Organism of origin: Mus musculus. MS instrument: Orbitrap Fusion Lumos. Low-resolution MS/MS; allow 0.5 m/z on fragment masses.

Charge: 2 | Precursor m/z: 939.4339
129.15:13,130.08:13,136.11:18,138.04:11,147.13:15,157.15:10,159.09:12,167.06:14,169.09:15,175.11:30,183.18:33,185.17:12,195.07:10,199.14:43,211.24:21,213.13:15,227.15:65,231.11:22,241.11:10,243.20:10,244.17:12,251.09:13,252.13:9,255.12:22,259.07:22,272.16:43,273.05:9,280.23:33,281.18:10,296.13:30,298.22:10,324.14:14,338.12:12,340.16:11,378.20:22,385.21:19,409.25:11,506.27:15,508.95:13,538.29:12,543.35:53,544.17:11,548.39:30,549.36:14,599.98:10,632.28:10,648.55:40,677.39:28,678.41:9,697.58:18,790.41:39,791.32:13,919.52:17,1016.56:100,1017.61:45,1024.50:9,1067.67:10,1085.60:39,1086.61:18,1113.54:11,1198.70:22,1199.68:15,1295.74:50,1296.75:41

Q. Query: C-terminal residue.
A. The residue is arginine (R).

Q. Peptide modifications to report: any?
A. Yes, this peptide carries phosphorylation on S7.

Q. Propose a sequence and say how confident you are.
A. EEPEPLS[+79.9663]PELEYIPR, probability 0.99

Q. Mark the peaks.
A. 175.11 [y1] | 272.16 [y2] | 385.21 [y3] | 548.39 [y4] | 677.39 [y5] | 790.41 [y6] | 919.52 [y7] | 1016.56 [y8] | 508.95 [y8^2] | 697.58 [y11^2] | 259.07 [b2] | 157.15 [y1-H2O] | 255.12 [y2-NH3] | 1085.60 [y9-H3PO4] | 543.35 [y9-H3PO4^2] | 1198.70 [y10-H3PO4] | 599.98 [y10-H3PO4^2] | 1295.74 [y11-H3PO4] | 241.11 [b2-H2O] | 338.12 [b3-H2O] | 231.11 [a2] | 648.55 [y11-H3PO4^2 or y10^2] | 136.11 [imm Y] | 549.36 [y4 iso1] | 678.41 [y5 iso1] | 791.32 [y6 iso1] | 1017.61 [y8 iso1] | 1086.61 [y9-H3PO4 iso1] | 1199.68 [y10-H3PO4 iso1]

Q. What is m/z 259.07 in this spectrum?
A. The annotation at m/z 259.07 is b2, which stands for the first 2 residues (EE), charge 1+.

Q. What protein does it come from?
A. Probable thioesterase PNKD (Pnkd, Q69ZP3), residues 51 to 65.